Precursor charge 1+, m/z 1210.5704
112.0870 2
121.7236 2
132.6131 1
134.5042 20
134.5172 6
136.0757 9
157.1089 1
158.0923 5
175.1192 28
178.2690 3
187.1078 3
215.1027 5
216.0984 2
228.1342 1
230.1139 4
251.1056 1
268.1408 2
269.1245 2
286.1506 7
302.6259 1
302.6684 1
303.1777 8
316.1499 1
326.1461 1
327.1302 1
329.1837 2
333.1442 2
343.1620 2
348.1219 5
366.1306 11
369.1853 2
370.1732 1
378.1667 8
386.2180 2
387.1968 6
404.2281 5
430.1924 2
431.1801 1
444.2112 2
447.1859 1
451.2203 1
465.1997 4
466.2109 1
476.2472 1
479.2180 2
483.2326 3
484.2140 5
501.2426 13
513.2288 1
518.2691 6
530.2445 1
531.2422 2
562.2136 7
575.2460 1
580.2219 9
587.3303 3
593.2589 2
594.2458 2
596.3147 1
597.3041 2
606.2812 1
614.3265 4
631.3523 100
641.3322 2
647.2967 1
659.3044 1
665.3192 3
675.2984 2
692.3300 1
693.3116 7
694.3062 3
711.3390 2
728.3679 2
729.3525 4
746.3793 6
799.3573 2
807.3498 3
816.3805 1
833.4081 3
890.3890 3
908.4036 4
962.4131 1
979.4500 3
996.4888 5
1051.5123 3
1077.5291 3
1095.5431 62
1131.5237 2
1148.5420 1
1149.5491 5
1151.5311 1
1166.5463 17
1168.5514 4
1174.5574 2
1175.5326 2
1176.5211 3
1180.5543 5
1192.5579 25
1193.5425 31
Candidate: DVYSDLNTQR
Confidence: secure, 99%
Modifications: none; Chemical formula: C50H79N15O20; Calculated mass: 1209.5626 Da; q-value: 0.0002; Taxon: Homo sapiens; Measured neutral mass: 1209.563 Da; Stretches of unproven order: none
Ion assignments: [(631.3523, "y5"), (1095.5431, "y9"), (1193.5425, "parent-NH3"), (175.1192, "y1"), (1192.5579, "parent-H2O"), (366.1306, "int(YSD)"), (136.0757, "immonium Y"), (580.2219, "b5"), (378.1667, "b3"), (303.1777, "y2"), (562.2136, "b5-H2O"), (693.3116, "b6"), (518.2691, "y4"), (746.3793, "y6"), (404.2281, "y3"), (215.1027, "b2"), (348.1219, "int(YSD-H2O)"), (614.3265, "y5-NH3"), (729.3525, "y6-NH3"), (465.1997, "b4"), (230.1139, "int(TQ)"), (908.4036, "b8"), (890.3890, "b8-H2O"), (187.1078, "a2"), (833.4081, "y7"), (1077.5291, "y9-H2O"), (979.4500, "y8-NH3"), (665.3192, "a6"), (807.3498, "b7"), (329.1837, "int(LNT)"), (112.0870, "immonium R-NH3"), (444.2112, "int(DLNT)"), (216.0984, "int(NT)"), (675.2984, "b6-H2O"), (430.1924, "int(SDLN)"), (343.1620, "int(DLN)"), (728.3679, "y6-H2O"), (386.2180, "y3-H2O"), (816.3805, "y7-NH3"), (228.1342, "int(LN)"), (157.1089, "y1-H2O"), (316.1499, "int(SDL)")]

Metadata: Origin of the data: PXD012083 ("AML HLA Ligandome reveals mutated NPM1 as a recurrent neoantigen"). The sample analysed here came from Homo sapiens. Sample conditions: clinical group: acute myeloid leukemia; extract: HLA-bound peptides (immunoprecipitation). No protease digestion was performed before the peptides were measured. The spectra were recorded with HCD fragmentation.